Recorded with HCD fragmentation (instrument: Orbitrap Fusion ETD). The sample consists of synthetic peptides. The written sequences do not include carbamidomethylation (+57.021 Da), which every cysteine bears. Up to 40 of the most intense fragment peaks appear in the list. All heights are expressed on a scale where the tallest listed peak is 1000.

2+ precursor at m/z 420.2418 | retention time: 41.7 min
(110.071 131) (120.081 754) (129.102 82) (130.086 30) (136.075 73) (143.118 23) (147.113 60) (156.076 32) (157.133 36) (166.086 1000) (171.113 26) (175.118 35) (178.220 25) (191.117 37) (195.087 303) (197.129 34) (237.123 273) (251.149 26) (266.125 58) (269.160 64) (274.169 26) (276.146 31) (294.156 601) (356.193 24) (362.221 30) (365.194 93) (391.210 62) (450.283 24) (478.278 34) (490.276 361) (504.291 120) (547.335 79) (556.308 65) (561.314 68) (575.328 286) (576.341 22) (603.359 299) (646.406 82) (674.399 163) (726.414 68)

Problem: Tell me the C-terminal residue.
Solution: Phenylalanine [F].

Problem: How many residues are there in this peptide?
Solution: 8 residues in total.

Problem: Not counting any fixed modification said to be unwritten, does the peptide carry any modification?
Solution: No, none to report.

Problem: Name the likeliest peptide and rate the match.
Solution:
#1 GHVPVLAF, very strong, 99%

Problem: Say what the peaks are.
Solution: imm. H = 110.071, imm. F = 120.081, y1 = 166.086, b2 = 195.087, internal VP = 197.129, y2 = 237.123, b3-H2O = 276.146, b3 = 294.156, b4 = 391.210, b5 = 490.276, b6 = 603.359, a7 = 646.406, b7 = 674.399